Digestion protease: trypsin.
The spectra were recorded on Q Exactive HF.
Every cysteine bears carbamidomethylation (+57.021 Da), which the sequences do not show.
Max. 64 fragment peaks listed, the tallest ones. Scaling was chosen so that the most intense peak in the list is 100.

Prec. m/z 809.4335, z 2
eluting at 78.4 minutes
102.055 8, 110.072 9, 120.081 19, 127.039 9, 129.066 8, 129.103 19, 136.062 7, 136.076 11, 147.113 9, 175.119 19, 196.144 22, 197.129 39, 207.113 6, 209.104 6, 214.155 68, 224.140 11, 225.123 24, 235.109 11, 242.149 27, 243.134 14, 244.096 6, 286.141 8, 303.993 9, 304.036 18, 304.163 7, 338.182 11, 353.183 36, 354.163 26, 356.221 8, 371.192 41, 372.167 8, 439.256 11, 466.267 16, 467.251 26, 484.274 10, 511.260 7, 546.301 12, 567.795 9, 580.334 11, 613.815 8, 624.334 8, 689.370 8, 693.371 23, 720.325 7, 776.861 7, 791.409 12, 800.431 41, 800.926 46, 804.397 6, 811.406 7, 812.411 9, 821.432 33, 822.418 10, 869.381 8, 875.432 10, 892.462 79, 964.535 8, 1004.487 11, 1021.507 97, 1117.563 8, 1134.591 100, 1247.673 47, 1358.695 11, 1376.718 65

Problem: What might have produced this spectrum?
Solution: QIEILEAQFNKER - 99%

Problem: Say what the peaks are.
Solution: immonium E at 102.055 | immonium F at 120.081 | y1 at 175.119 | a2 at 214.155 | b2-H2O at 224.140 | b2-NH3 at 225.123 | b2 at 242.149 | IE internal at 243.134 | y2 at 304.163 | b3-H2O at 353.183 | b3-NH3 at 354.163 | IEI internal at 356.221 | b3 at 371.192 | b4-H2O at 466.267 | b4-NH3 at 467.251 | b4 at 484.274 | y8^2+ at 511.260 | y4 at 546.301 | y9^2+ at 567.795 | b5-NH3 at 580.334 | y10^2+ at 624.334 | y5 at 693.371 | prec-H2O^2+ at 800.431 | prec-NH3^2+ at 800.926 | y6-NH3 at 804.397 | y6 at 821.432 | y7-NH3 at 875.432 | y7 at 892.462 | y8-NH3 at 1004.487 | y8 at 1021.507 | y9-NH3 at 1117.563 | y9 at 1134.591 | y10 at 1247.673 | y11-H2O at 1358.695 | y11 at 1376.718